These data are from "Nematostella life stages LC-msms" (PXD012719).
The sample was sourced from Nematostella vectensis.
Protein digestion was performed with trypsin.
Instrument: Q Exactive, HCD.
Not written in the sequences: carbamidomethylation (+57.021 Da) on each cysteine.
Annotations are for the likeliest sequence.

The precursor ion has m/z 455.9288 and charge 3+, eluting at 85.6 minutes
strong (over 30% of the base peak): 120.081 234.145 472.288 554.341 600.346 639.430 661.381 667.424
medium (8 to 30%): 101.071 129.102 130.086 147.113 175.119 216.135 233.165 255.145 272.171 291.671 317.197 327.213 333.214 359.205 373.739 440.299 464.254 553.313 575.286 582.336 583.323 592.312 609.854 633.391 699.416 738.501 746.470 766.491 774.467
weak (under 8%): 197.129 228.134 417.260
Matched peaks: 147.11 = y1, 234.15 = y2, 333.21 = y3, 464.25 = y4, 592.31 = y5, 553.31 = y9^2, 609.85 = y10^2, 417.26 = b3, 661.38 = b5, 774.47 = b6, 129.10 = y1-H2O, 130.09 = y1-NH3, 216.14 = y2-H2O, 575.29 = y5-NH3, 233.17 = a2, 633.39 = a5, 746.47 = a6, 101.07 = imm Q, 120.08 = imm F
Best hit: FIRPFLQMVSK [very strong, 99%]
Molecular formula: C65H104N16O14S
Theoretical neutral mass: 1364.7639 Da
Precursor error: +0.5 ppm
Matched intensity: 40%
Bonds covered: 9 of 10
Source protein: PCI domain-containing protein (NEMVEDRAFT_v1g219029, A7SXG5)
Residues: 68-78
Neutral mass: 1364.765 Da